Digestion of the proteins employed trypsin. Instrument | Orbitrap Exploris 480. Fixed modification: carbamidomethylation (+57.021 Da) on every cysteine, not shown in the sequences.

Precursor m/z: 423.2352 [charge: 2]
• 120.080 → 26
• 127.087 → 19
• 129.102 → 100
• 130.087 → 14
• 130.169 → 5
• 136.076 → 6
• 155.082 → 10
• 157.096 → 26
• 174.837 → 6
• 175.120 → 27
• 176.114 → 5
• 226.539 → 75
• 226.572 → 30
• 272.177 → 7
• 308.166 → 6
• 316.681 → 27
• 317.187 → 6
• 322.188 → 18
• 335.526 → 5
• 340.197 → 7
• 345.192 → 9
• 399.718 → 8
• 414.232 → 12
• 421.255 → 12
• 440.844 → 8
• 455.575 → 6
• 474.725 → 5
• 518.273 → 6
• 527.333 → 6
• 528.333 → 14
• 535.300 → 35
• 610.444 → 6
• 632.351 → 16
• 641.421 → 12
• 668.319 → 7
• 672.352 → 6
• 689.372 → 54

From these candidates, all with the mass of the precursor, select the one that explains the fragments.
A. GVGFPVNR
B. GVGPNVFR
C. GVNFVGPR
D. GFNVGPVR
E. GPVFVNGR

Final answer: B, GVGPNVFR. b and y ions matched to peaks: 6 for A, 9 for B, 5 for C, 2 for D and 2 for E.

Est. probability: 0.99
Annotated peaks: 120.080 = imm. F; 127.087 = internal GP-28; 129.102 = a(2); 155.082 = internal GP; 157.096 = b(2); 175.120 = y(1); 308.166 = y(5)-17^2; 316.681 = y(5)^2; 322.188 = y(2); 345.192 = y(6)^2; 414.232 = parent-18^2; 421.255 = y(3); 518.273 = y(4)-17; 535.300 = y(4); 632.351 = y(5); 672.352 = y(6)-17; 689.372 = y(6)